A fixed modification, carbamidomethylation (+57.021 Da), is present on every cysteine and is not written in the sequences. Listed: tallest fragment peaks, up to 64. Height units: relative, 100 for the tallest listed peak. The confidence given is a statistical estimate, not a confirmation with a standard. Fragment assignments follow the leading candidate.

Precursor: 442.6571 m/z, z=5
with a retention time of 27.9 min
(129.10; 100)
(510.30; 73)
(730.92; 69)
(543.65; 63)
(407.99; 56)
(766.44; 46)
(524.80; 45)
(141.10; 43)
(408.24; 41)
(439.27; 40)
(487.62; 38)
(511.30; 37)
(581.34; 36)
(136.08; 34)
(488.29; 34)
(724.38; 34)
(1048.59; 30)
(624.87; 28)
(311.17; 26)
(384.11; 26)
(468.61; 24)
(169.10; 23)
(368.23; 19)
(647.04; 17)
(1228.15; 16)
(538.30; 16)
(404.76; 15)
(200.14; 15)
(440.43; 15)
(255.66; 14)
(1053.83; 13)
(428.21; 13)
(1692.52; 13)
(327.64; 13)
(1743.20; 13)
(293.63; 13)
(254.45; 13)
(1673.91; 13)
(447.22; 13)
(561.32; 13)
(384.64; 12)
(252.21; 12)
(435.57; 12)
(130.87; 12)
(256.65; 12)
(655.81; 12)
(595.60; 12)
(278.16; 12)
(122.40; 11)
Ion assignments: {"724.38": "y6", "1048.59": "y9 +PKV", "524.80": "y9++", "468.61": "y13+++", "730.92": "y14++ +G", "487.62": "y14+++", "766.44": "y15++ +A", "511.30": "y15+++", "543.65": "y16+++ +P", "647.04": "y20+++", "368.23": "b4", "439.27": "b5 +A", "510.30": "b6 +A", "255.66": "b6++", "581.34": "b7 +A", "141.10": "internal PA-CO", "169.10": "internal PA", "200.14": "internal AK", "311.17": "internal PAAA", "136.08": "imm. Y"}
ID: AAKPAAAPAGGVAKPKVGKSRNY
Conf.: fairly high, 90%
Modifications: none
Calculated mass: 2208.2491 Da
Mass error: -0.0 ppm
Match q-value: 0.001
Source protein: Large ribosomal subunit protein eL6 (LOC113503104, A0A7E5WJ27)
Location: 9-31
Protein's organism: Trichoplusia ni
Termini: one end was not made by the enzyme
Order taken from the database: A1-K3, G11-K14, P15-V17, G18-Y23

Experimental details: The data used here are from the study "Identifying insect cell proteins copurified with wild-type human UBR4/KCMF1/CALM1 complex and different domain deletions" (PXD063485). Sample source (organism): Trichoplusia ni. The sample: strain: High Five cells; material: purified recombinant human UBR4/KCMF1/CALM1 complex with copurified insect proteins; extract: HisTrap affinity and size-exclusion purification. Proteolytic enzyme: Asp-N. Fragmentation: HCD; instrument: Orbitrap Exploris 480.